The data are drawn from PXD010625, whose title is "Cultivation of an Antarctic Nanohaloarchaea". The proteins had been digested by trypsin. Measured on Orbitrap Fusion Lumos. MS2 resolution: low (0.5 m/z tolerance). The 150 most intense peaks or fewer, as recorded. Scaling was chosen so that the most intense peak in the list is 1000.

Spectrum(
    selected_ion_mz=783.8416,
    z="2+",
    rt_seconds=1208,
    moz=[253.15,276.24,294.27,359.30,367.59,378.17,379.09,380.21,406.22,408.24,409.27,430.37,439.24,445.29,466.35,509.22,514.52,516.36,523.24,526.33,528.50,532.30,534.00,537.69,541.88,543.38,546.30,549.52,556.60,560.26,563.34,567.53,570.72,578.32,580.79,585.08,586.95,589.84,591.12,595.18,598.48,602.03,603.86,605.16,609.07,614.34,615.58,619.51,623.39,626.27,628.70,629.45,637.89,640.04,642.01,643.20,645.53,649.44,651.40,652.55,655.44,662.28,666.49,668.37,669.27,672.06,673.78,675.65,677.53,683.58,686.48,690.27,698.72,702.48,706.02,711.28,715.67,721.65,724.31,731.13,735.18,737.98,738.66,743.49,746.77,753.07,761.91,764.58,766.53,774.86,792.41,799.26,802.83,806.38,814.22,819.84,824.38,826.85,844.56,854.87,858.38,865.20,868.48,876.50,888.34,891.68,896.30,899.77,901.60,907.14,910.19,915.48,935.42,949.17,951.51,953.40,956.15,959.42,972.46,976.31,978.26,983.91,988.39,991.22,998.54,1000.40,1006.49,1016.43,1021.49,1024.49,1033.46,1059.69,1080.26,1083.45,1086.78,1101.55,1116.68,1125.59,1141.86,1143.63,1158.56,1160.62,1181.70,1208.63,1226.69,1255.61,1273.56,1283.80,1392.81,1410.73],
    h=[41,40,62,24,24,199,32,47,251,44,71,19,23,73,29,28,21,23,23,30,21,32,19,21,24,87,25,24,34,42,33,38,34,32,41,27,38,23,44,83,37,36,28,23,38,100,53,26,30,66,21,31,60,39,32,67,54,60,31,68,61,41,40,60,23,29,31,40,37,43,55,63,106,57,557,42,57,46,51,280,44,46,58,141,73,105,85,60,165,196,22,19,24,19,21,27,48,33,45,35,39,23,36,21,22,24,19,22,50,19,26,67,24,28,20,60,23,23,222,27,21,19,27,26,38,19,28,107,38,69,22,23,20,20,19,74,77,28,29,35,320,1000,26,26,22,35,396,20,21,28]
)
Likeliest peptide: GVHDGEGGDEAPSPSR
Certainty: 0.99
Molecular formula: C62H95N21O27; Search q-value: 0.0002; Precursor neutral mass: 1565.669 Da; Order not shown by the fragments: G1-V2, P12-S13, P14-R16
Fragment assignments: 276.24 is b3-H2O, 294.27 is b3, 359.30 is y3, 409.27 is b4, 466.35 is b5, 526.33 is y5-NH3, 543.38 is y5, 595.18 is b6, 614.34 is y6, 706.02 is y14^2+, 743.49 is y7, 774.86 is precursor-H2O^2+, 806.38 is b9-H2O, 824.38 is b9, 858.38 is y8, 915.48 is y9, 935.42 is b10-H2O, 953.40 is b10, 972.46 is y10, 1006.49 is b11-H2O, 1024.49 is b11, 1101.55 is y11, 1158.56 is y12, 1208.63 is b13, 1255.61 is y13-H2O, 1273.56 is y13, 1410.73 is y14